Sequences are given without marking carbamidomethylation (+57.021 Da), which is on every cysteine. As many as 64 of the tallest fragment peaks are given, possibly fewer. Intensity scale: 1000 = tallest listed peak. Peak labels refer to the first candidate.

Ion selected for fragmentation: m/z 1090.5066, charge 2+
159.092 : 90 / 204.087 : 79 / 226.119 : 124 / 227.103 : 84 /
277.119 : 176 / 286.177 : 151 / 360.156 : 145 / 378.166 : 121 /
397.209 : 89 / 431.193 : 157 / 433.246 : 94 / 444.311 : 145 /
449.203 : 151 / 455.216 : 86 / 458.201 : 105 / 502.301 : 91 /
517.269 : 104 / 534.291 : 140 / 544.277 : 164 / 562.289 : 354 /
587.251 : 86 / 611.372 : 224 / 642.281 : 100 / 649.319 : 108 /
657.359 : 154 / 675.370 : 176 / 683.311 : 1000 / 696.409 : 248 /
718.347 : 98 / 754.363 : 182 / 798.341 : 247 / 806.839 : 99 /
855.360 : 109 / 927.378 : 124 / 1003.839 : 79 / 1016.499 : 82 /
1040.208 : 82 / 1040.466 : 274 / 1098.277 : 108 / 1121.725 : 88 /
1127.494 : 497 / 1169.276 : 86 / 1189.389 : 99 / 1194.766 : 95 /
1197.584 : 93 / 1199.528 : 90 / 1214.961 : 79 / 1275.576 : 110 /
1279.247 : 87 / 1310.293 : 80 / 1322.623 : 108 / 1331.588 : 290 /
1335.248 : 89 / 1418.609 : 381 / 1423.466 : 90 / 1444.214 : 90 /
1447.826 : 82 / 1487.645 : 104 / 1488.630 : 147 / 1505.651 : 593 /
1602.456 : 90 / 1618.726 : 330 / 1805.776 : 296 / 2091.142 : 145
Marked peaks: 458.201 is y4 | 683.311 is y6 +PQ | 798.341 is y7 +D | 927.378 is y8 +E | 1040.466 is y9 +L | 1127.494 is y10 +S | 1331.588 is y12 +GF | 1418.609 is y13 +S | 1505.651 is y14 +S | 1618.726 is y15 +L | 277.119 is b2 +FE | 378.166 is b3 +T | 449.203 is b4 +A | 562.289 is b5 +L | 675.370 is b6 +L | 1487.645 is y14-H2O | 1488.630 is y14-NH3 | 360.156 is b3-H2O | 431.193 is b4-H2O | 544.277 is b5-H2O | 657.359 is b6-H2O | 534.291 is a5 | 226.119 is int. PQ | 286.177 is int. TAL | 455.216 is int. LEDP
Possible peptides:
- FETALLSSGFSLEDPQTHSN, 99%
Precursor mass error: -3.8 ppm | Share of listed intensity explained: 59% | Cleavages seen: 13 of 19 | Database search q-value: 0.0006 | Observed mass: 2178.999 Da | Order taken from the database: F1-E2, G9-F10, P15-Q16, T17-N20

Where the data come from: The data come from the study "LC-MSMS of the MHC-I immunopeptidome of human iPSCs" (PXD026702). Organism of origin: Homo sapiens. Protease: none. MS instrument: Q Exactive HF.